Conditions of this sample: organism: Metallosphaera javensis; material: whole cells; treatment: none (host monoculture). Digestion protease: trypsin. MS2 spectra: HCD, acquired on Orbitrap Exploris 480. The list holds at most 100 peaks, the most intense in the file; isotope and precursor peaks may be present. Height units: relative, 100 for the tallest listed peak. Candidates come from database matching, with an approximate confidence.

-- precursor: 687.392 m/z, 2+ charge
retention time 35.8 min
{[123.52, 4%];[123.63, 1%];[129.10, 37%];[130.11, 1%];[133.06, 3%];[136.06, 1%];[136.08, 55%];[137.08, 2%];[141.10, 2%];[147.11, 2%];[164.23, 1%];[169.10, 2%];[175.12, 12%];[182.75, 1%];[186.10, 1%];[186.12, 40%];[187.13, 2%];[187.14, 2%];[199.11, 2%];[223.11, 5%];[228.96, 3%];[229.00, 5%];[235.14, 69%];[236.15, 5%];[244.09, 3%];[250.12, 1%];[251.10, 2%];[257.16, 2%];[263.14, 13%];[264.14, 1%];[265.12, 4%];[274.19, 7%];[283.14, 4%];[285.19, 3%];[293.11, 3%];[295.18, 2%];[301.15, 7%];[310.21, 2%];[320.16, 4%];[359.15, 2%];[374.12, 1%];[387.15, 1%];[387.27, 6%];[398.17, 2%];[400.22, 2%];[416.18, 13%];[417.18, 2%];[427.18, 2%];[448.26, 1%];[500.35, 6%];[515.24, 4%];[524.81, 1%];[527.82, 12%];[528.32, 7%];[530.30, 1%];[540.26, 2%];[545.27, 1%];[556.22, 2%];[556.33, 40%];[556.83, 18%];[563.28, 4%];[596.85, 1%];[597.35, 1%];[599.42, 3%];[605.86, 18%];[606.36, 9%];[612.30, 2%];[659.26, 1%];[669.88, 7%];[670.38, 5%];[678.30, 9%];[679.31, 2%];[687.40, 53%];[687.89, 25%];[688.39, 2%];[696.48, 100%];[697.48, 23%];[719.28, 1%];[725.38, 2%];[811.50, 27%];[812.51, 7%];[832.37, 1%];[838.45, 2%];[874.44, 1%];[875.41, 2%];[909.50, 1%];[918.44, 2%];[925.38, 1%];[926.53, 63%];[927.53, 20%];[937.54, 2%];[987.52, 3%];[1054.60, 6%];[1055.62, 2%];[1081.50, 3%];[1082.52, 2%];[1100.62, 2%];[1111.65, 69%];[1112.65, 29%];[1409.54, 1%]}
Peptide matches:
1. YVGKDDPVLIVR	confident
Modified residues: none
Chemical formula: C63H104N16O18
Calculated mass: 1372.7715 Da
Backbone bonds with an ion: 11 of 11
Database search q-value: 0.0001
Labelled peaks: immonium Y at 136.08 | immonium Y iso1 at 137.08 | y1 at 175.12 | internal-GK at 186.12 | internal-GK iso1 at 187.13 | a2 at 235.14 | a2 iso1 at 236.15 | y2-NH3 at 257.16 | b2 at 263.14 | b2 iso1 at 264.14 | y2 at 274.19 | internal-VGK at 285.19 | internal-GKD at 301.15 | internal-PVL at 310.21 | b3 at 320.16 | internal-KDD at 359.15 | y3 at 387.27 | internal-VGKD at 400.22 | internal-GKDD at 416.18 | internal-GKDD iso1 at 417.18 | internal-DDPV at 427.18 | b4 at 448.26 | y4 at 500.35 | y9 2+ at 527.82 | y9 2+ iso1 at 528.32 | b5-H2O at 545.27 | y10 2+ at 556.33 | y10 2+ iso1 at 556.83 | b5 at 563.28 | y11-H2O 2+ at 596.85 | y11-NH3 2+ at 597.35 | y5 at 599.42 | y11 2+ at 605.86 | y11 2+ iso1 at 606.36 | precursor 2+ at 687.40 | precursor 2+ iso1 at 687.89 | precursor 2+ iso2 at 688.39 | y6 at 696.48 | y6 iso1 at 697.48 | y7 at 811.50 | y7 iso1 at 812.51 | y8-NH3 at 909.50 | y8 at 926.53 | y8 iso1 at 927.53 | b9 at 987.52 | y10 at 1111.65 | y10 iso1 at 1112.65